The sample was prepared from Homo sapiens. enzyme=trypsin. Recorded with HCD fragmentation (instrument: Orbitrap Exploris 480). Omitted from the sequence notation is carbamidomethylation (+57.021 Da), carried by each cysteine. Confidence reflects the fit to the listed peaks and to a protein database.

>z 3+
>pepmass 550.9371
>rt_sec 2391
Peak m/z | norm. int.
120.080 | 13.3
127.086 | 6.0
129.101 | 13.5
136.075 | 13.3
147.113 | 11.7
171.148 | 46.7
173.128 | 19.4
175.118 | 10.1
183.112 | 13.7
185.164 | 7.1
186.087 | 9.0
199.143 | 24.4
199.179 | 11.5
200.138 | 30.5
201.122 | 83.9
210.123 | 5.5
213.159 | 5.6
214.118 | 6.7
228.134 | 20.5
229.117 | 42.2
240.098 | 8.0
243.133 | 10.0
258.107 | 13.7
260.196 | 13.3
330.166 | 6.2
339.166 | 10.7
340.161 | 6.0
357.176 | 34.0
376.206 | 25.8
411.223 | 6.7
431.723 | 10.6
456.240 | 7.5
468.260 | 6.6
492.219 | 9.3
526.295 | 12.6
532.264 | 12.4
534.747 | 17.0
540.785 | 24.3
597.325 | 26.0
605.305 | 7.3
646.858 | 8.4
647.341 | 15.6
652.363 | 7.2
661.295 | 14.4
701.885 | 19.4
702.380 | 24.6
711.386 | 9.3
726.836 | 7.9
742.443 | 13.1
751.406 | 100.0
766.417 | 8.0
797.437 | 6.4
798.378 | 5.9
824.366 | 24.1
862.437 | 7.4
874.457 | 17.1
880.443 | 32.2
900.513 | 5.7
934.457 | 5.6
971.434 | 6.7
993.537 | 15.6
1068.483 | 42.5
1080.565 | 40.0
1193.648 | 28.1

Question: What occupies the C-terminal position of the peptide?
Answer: The residue is arginine (R).

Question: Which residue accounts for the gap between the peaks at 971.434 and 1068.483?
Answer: Observed 97.049, residue mass 97.053, matched to proline (P).

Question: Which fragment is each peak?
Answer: 171.148 -> a2 | 1068.483 -> y8 | 199.143 -> b2 | 824.366 -> y6 | 534.747 -> y8++ | 661.295 -> y5 | 120.080 -> imm(F) | 136.075 -> imm(Y) | 532.264 -> y4 | 175.118 -> y1 | 726.836 -> y12++ | 971.434 -> y7

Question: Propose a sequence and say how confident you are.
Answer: {"VVVNGNPFYEYGHR": "confident"}
Probably mixed in: VEQVLSLEPQHELK [z=3] - 147.113 -> y1 | 229.117 -> b2 | 260.196 -> y2 | 357.176 -> b3 | 526.295 -> y4 | 751.406 -> y6 | 880.443 -> y7 | 993.537 -> y8 | 1080.565 -> y9 | 1193.648 -> y10